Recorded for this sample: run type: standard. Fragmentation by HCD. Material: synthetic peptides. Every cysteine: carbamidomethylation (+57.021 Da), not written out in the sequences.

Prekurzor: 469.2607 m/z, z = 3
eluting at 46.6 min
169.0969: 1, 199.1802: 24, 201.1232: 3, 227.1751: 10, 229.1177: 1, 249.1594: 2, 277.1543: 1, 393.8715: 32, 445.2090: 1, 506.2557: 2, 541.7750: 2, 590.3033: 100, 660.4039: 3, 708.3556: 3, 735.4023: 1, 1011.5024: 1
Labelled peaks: y_6+ at 735.4023, y_8+ +FE at 1011.5024, y_8++ at 506.2557, y_9++ +A at 541.7750, y_10++ +P at 590.3033, y_10+++ at 393.8715, b_2+ +LI at 227.1751, y_2-NH3+ at 201.1232, a_2+ at 199.1802, int(PA) at 169.0969, int(PAFE) at 445.2090
Top candidate: LIPAFEMVMRAK (confidence 90%)
PTMs: none; Monoisotopic mass: 1404.7621 Da; Precursor error: -1.3 ppm; Explained intensity: 95%; Backbone bonds with an ion: 4 of 11; Observed mass: 1404.760 Da; Order not fixed by the main ion series: F5-E6, M7-K12